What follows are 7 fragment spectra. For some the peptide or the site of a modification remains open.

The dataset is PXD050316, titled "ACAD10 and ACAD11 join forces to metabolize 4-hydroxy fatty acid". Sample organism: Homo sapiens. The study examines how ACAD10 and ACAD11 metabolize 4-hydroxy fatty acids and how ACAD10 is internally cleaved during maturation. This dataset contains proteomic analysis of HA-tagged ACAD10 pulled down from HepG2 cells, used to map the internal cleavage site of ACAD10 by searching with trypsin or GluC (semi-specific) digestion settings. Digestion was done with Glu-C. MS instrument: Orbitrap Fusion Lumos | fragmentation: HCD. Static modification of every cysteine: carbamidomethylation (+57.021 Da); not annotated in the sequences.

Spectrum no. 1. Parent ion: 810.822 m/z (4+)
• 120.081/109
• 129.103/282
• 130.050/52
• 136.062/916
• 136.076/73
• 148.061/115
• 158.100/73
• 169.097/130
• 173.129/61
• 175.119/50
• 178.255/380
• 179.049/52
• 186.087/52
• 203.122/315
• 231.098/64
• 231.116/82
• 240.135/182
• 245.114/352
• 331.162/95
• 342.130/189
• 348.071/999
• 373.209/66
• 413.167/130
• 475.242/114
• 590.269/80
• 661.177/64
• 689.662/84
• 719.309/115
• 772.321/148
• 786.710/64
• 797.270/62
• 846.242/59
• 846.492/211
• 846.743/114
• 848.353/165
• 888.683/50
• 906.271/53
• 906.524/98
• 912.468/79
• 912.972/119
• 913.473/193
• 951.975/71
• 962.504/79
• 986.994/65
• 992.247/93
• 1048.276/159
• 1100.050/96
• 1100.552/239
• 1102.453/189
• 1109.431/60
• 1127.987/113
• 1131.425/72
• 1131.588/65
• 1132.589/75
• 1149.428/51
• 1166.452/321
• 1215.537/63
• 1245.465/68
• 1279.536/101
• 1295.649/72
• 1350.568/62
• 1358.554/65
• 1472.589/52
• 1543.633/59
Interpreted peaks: nothing assigned
Top candidate: no confident match

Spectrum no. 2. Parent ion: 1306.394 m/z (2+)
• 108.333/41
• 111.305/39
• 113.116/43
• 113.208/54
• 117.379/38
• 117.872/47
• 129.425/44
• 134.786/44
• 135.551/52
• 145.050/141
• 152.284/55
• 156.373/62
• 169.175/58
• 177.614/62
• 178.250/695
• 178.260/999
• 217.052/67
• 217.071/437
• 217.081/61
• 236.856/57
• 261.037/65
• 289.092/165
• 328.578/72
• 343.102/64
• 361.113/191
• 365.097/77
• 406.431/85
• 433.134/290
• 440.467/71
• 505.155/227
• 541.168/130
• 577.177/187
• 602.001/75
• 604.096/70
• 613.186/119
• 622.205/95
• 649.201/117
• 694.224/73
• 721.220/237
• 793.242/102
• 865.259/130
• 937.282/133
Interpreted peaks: nothing assigned
Top candidate: unknown

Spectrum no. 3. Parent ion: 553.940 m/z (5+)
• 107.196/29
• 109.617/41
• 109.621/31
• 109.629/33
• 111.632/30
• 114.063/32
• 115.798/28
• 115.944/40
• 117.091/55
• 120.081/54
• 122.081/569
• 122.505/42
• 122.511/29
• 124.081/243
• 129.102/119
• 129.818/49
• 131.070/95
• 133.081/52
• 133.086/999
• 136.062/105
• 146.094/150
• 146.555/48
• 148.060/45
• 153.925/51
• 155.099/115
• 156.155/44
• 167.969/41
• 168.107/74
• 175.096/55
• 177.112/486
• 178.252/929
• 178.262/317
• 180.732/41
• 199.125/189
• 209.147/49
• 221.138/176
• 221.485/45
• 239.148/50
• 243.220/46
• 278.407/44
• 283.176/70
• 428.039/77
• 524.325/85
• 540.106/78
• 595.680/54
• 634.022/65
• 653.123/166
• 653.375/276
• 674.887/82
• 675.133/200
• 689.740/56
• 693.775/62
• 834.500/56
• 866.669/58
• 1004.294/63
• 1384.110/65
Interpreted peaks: nothing assigned
Top candidate: unassigned

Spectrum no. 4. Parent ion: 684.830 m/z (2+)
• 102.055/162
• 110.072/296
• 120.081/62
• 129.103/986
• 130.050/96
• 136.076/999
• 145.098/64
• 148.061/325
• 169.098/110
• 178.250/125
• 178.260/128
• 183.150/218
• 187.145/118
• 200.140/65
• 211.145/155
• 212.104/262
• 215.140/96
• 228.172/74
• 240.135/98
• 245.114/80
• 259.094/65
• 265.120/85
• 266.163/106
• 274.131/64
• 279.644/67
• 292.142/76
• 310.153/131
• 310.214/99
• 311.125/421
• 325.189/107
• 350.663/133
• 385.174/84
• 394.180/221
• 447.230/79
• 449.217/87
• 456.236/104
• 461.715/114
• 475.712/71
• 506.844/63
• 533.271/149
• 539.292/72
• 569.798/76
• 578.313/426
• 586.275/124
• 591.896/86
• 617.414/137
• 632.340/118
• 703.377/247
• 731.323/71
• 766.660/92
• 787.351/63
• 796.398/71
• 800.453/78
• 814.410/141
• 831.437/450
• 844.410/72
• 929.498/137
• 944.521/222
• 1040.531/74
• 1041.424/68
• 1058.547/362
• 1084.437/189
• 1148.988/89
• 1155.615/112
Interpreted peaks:
| m/z | ion |
|---|---|
| 148.061 | y1 |
| 311.125 | y2 |
| 215.140 | b2 |
| 800.453 | b7 |
| 929.498 | b8 |
| 1058.547 | b9 |
| 130.050 | y1-H2O |
| 310.214 | b3-H2O |
| 1040.531 | b9-H2O |
| 187.145 | a2 |
| 102.055 | immonium E |
| 136.076 | immonium Y |
Top candidate: LTLKSEQEEYE
Reliability: 98%
Other contenders: none found

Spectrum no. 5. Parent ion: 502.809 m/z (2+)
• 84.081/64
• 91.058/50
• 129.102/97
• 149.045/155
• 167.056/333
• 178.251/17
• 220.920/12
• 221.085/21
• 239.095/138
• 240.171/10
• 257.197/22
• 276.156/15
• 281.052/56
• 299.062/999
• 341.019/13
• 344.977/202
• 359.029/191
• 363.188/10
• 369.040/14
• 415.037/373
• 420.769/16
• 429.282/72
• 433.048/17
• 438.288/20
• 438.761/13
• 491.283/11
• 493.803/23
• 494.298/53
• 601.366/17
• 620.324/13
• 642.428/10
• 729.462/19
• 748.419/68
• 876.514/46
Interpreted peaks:
| m/z | ion |
|---|---|
| 276.156 | y2 |
| 363.188 | y3 |
| 491.283 | y4 |
| 620.324 | y5 |
| 748.419 | y6 |
| 876.514 | y7 |
| 438.761 | y7^2+ |
| 257.197 | b2 |
| 642.428 | b5 |
| 729.462 | b6 |
| 429.282 | b7^2+ |
| 240.171 | b2-NH3 |
| 420.769 | b7-NH3^2+ |
| 493.803 | p-H2O^2+ |
| 494.298 | p-NH3^2+ |
| 84.081 | immonium K-NH3 |
Top candidate: KKKEKSKE
Reliability: 90%
Other contenders: none found

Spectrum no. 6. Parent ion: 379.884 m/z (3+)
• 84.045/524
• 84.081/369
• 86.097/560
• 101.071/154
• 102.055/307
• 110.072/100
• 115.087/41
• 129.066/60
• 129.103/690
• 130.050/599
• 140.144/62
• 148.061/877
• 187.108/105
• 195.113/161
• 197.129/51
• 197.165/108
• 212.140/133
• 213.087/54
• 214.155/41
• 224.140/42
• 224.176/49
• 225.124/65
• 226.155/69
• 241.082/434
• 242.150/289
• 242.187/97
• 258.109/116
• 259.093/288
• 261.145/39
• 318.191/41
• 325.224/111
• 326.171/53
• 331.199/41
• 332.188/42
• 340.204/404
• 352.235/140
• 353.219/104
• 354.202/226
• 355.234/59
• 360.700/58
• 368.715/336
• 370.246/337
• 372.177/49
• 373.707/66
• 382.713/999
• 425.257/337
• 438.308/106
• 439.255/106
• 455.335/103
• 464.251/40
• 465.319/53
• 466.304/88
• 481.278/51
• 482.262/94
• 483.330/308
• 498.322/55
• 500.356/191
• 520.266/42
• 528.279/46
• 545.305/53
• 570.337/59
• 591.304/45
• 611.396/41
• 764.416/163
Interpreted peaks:
| m/z | ion |
|---|---|
| 148.061 | y1 |
| 261.145 | y2 |
| 570.337 | b5 |
| 354.202 | b6^2+ |
| 764.416 | b7 |
| 382.713 | b7^2+ |
| 439.255 | b8^2+ |
| 130.050 | y1-H2O |
| 373.707 | b7-H2O^2+ |
| 84.045 | immonium E-H2O |
| 86.097 | immonium L/I |
| 101.071 | immonium Q |
| 102.055 | immonium E |
| 110.072 | immonium H |
Top candidate: LARQTHGILE
Reliability: 90%
Other contenders: none found

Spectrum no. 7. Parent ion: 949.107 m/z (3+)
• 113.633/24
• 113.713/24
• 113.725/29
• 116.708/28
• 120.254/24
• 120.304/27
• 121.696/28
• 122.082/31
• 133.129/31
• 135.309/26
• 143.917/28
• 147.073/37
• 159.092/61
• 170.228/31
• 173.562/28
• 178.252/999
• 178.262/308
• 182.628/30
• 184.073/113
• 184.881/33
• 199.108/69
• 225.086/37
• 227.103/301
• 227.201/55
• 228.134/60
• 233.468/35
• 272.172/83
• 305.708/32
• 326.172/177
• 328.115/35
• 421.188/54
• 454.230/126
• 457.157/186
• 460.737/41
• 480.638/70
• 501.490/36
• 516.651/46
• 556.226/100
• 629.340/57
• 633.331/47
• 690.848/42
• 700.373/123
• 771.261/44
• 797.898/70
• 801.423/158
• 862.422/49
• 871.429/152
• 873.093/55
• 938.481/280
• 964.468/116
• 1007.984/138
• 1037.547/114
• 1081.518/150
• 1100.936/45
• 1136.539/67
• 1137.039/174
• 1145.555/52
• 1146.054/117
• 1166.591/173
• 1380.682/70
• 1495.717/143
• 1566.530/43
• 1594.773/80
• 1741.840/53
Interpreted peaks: nothing assigned
Top candidate: not identified